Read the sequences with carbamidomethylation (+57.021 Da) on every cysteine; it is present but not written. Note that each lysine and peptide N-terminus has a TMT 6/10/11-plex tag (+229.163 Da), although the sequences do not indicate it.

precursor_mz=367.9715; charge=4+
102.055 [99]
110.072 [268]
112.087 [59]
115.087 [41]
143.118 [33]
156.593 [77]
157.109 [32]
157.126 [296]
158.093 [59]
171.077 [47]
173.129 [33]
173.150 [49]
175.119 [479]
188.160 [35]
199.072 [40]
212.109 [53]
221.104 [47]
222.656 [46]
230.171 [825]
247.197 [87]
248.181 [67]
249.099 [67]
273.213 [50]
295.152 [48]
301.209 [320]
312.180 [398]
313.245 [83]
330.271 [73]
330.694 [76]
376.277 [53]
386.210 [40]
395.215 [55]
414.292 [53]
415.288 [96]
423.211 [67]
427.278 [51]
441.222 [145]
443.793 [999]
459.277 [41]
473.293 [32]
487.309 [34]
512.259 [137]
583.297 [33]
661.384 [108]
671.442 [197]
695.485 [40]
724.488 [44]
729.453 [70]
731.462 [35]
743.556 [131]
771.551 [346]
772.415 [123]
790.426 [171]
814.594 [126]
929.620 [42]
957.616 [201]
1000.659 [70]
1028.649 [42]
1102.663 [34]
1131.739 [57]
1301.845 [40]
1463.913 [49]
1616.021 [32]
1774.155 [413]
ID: ALKDAAEHR (prob. 0.99)
Modifications: only the fixed ones
Calculated mass: 1467.8564 Da
Precursor mass error: +0.4 ppm
Matched intensity: 63%
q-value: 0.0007
Protein: Small ribosomal subunit protein mS26 (MRPS26, Q9BYN8)
Protein positions: 95-103
Protein's organism: Homo sapiens
Precursor neutral mass: 1467.857 Da
Ion assignments:
443.79 b4++
230.17 tag ion
175.12 y1+
312.18 y2+
771.55 b3+
301.21 b1+
110.07 immonium H
957.62 b5+
441.22 y3+
512.26 y4+
743.56 a3+
102.06 immonium E
156.59 y2++
1000.66 a6+
423.21 y3-H2O+
158.09 y1-NH3+
112.09 immonium R-NH3
414.29 b2+
212.11 y3-H2O++
273.21 a1+
295.15 y2-NH3+
929.62 a5+
1028.65 b6+
583.30 y5+
473.29 internal KD
157.11 y1-H2O+

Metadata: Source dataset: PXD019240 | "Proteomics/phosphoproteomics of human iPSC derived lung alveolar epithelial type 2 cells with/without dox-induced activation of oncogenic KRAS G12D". The sample is from Homo sapiens. Sample conditions: strain: iPSC line with NKX2-1 GFP and SFTPC tdTomato reporters; material: iPSC-derived alveolar epithelial type 2 cells; genotype: doxycycline-inducible KRAS G12D in AAVS1; extract: whole proteome; tmt mix: doxycycline vs vehicle. Digested with trypsin. The spectra were recorded on Q Exactive HF-X. Processing: isotope clusters collapsed and converted to charge 1; other peaks left as measured.